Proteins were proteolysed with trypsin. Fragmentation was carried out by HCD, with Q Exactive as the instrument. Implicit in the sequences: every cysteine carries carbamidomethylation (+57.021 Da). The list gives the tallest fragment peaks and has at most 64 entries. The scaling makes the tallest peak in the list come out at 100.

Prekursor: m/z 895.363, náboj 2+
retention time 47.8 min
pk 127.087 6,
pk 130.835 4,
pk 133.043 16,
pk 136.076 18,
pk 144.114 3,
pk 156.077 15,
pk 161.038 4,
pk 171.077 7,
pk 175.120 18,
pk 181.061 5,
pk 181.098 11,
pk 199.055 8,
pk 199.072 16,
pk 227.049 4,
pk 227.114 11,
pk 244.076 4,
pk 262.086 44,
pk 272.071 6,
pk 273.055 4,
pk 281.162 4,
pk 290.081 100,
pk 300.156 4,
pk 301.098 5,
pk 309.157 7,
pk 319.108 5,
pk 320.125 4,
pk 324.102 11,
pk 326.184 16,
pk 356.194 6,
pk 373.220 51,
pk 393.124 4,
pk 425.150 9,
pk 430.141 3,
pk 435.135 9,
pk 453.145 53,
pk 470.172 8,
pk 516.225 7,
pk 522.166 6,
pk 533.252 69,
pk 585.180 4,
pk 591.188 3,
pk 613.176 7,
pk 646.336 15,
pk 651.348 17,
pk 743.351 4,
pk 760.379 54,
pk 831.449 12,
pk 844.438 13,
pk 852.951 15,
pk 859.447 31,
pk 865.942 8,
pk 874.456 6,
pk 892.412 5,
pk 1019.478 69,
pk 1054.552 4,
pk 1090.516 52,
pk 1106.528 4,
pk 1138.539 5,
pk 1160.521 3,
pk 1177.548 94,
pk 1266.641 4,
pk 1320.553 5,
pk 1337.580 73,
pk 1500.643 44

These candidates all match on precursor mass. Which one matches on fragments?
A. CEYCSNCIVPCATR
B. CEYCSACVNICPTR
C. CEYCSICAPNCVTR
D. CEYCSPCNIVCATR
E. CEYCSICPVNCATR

B (CEYCSACVNICPTR). Series b and y, matched ions: 8 for A, 14 for B, 8 for C, 8 for D and 8 for E.

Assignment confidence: near certain
Fragment annotation:
mz,ion
290.081,b2
1177.548,y10
1337.580,y11
1019.478,y8
533.252,y4
760.379,y6
453.145,b3
1090.516,y9
373.220,y3
1500.643,y12
262.086,a2
859.447,y7
136.076,immonium Y
175.120,y1
133.043,a1
646.336,y5
324.102,internal-YC
425.150,a3
435.135,b3-H2O
516.225,y4-NH3
613.176,b4
356.194,y3-NH3
272.071,b2-H2O
301.098,internal-CSA-H2O
1320.553,y11-NH3
319.108,internal-CSA
743.351,y6-NH3
585.180,a4
1160.521,y10-NH3